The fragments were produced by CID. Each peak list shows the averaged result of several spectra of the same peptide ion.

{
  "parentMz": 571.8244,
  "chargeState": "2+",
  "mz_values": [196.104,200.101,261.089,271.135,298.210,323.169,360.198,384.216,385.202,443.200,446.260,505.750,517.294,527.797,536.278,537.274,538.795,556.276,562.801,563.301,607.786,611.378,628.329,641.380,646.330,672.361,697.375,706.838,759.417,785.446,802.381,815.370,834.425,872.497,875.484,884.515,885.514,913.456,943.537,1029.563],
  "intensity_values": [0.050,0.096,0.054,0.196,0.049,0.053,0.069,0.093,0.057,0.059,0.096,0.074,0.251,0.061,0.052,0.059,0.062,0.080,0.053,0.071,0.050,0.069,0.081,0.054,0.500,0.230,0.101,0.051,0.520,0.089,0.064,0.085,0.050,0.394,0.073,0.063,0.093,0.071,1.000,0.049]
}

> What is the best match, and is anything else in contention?
AQALIEALEGK
Confidence in the match: secure, 99%

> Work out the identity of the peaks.
| m/z | ion |
|---|---|
| 200.101 | b2+ |
| 271.135 | b3+ |
| 298.210 | internal-ALI |
| 384.216 | b4+ |
| 446.260 | y4+ |
| 517.294 | y5+ |
| 527.797 | y10-NH3++ |
| 562.801 | p-H2O++ |
| 563.301 | p-NH3++ |
| 628.329 | y6-H2O+ |
| 646.330 | y6+ |
| 697.375 | b7+ |
| 759.417 | y7+ |
| 872.497 | y8+ |
| 943.537 | y9+ |

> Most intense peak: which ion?
m/z 943.537 is identified as y9+, representing the last 9 residues (ALIEALEGK), charge 1+.

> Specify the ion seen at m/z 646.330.
That peak, m/z 646.330, is y6+: the last 6 residues (EALEGK), charge 1+.

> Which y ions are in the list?
y4, y5, y6, y7, y8 and y9.